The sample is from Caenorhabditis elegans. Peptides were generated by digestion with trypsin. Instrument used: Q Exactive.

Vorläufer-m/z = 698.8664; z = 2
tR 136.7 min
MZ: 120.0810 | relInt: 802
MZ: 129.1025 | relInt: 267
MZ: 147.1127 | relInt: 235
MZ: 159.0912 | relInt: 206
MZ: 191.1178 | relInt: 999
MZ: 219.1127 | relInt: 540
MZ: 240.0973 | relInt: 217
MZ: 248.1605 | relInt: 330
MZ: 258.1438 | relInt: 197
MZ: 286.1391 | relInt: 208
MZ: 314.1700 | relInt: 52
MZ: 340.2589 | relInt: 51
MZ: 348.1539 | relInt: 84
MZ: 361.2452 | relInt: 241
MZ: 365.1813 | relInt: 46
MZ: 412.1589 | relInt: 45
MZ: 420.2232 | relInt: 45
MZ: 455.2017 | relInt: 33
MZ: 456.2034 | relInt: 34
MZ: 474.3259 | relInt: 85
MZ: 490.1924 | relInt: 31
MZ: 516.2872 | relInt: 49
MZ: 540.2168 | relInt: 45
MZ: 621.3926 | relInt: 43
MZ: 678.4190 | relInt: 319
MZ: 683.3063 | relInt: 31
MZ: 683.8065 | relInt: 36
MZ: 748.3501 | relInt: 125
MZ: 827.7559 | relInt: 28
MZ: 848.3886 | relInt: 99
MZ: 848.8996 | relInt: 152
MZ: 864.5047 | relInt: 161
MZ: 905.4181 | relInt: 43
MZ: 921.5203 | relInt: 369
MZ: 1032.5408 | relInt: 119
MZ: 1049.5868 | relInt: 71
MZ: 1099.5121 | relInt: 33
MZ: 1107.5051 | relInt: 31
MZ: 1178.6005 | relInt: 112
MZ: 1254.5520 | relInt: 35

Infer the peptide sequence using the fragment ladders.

The 2+ precursor ion, m/z 698.8664, has neutral mass 1395.718 Da.

For the y series, read from the C-terminus and start from water plus a proton (19.018):
y1 147.1127: +128.0949 = K
y2 248.1605: +101.0478 = T
y3 361.2452: +113.0847 = L/I
y4 474.3259: +113.0807 = L/I
y5 621.3926: +147.0667 = F
y6 678.4190: +57.0264 = G
y7 864.5047: +186.0857 = W
y8 921.5203: +57.0156 = G
y9 1049.5868: +128.0665 = Q
The last y ion falls 347.14 short of MH+, which corresponds to residues not identified by this step

b series, N-terminal residue first, counted from a proton (1.007):
b2 219.1127: +218.1054 = possibly A + F (order not shown)
b3 348.1539: +129.0412 = E

Partial sequence: [218.1054]EQGWGFLLTK. Mass does not tell L from I, so L stands for either.

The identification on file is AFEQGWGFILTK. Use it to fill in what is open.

218.1054 Da is AF, whose residues add up to 218.106.
Its calculated mass is 1395.719 Da, and the precursor gives 1395.718.

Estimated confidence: near certain, 99%
Fragment matches:
| m/z | ion |
|---|---|
| 120.08 | immonium F |
| 129.10 | y1-H2O |
| 147.11 | y1 |
| 159.09 | immonium W |
| 191.12 | a2 |
| 219.11 | b2 |
| 248.16 | y2 |
| 348.15 | b3 |
| 361.25 | y3 |
| 474.33 | y4 |
| 516.29 | y9-H2O^2 |
| 621.39 | y5 |
| 678.42 | y6 |
| 864.50 | y7 |
| 921.52 | y8 |
| 1032.54 | y9-NH3 |
| 1049.59 | y9 |
| 1178.60 | y10 |